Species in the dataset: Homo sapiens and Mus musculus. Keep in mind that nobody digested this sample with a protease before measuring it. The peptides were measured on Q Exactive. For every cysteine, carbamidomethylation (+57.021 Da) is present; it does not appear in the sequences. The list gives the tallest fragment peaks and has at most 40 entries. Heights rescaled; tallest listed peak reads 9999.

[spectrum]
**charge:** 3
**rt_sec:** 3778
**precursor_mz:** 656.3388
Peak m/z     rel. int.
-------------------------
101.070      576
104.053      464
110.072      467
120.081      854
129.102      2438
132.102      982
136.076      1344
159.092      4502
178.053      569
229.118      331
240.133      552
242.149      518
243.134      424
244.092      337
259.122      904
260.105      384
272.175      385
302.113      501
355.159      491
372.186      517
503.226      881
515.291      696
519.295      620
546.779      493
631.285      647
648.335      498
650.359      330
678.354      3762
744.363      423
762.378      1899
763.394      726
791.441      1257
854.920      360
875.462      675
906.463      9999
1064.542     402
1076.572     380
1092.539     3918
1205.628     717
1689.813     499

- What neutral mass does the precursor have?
  That works out to 1965.995 Da: (m/z − 1.00728) × 3.

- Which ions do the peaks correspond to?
  b8 (906.463) | Imm-W (159.092) | b9 (1092.539) | b6 (678.354) | y6 (762.378) | Imm-Y (136.076) | b7 (791.441) | y1 (132.102) | internal NEKM (503.226) | b10 (1205.628) | b5 (515.291) | y7 (875.462) | y4 (519.295) | Imm-Q (101.070) | y2-H2O (242.149) | internal NEK (372.186) | internal DW (302.113) | y5 (648.335) | b9++ (546.779) | Imm-M (104.053) | y2-NH3 (243.134) | y6-H2O (744.363) | a9 (1064.542) | internal MQ (260.105) | internal NE (244.092) | internal ID (229.118) | a6 (650.359)

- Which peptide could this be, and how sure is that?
  1) TRVSAYIDWINEKMQL (0.99)

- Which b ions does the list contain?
  b5, b6, b7, b8, b9 and b10.

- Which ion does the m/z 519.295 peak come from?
  Identity of m/z 519.295: y4 - the last 4 residues (KMQL), charge 1+.

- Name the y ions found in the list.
  y1, y4, y5, y6 and y7.

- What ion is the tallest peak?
  The peak at m/z 906.463 is the ion b8, which here means the first 8 residues (TRVSAYID), charge 1+.